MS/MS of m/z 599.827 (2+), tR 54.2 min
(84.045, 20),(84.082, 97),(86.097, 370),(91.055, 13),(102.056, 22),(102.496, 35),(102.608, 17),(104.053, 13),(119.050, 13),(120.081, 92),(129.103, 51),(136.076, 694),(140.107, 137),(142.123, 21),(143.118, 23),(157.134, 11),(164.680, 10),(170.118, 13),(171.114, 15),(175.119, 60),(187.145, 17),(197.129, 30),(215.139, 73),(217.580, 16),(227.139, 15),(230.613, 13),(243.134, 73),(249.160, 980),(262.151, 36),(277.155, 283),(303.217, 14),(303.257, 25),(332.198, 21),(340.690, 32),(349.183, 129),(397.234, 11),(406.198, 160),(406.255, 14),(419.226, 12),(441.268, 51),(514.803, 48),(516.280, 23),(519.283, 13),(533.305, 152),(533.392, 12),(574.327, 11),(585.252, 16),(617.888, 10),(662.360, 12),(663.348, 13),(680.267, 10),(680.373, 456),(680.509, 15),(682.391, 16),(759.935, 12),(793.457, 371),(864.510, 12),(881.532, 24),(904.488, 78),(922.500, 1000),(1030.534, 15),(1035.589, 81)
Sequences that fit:
1. YIEIFK[Propionyl]SSR, probability 90%
Mods: propionylation on K6
Theoretical neutral mass: 1197.6394 Da
Bond coverage: 8 of 8
Measured neutral mass: 1197.639 Da
Marked peaks: E-H2O immonium (84.045), L/I immonium (86.097), E immonium (102.056), F immonium (120.081), Y immonium (136.076), y1 (175.119), internal IE-CO (215.139), internal IE (243.134), a2 (249.160), y2 (262.151), b2 (277.155), internal FK[Propionyl] (332.198), y5^2 (340.690), y3 (349.183), y6^2 (397.234), b3 (406.198), internal FK[Propionyl]S (419.226), y4-NH3 (516.280), b4 (519.283), y4 (533.305), internal EIFK[Propionyl] (574.327), y5-H2O (662.360), y5-NH3 (663.348), y5 (680.373), y6 (793.457), y7-H2O (904.488), y7 (922.500), y8 (1035.589)

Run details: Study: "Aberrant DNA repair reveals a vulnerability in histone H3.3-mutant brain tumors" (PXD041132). organism=Homo sapiens. Conditions of this sample: strain: U2OS; material: cells (histone gel bands from total extract). Proteins were subjected to digestion with trypsin. The spectra come from Q Exactive HF, and fragmentation was by HCD.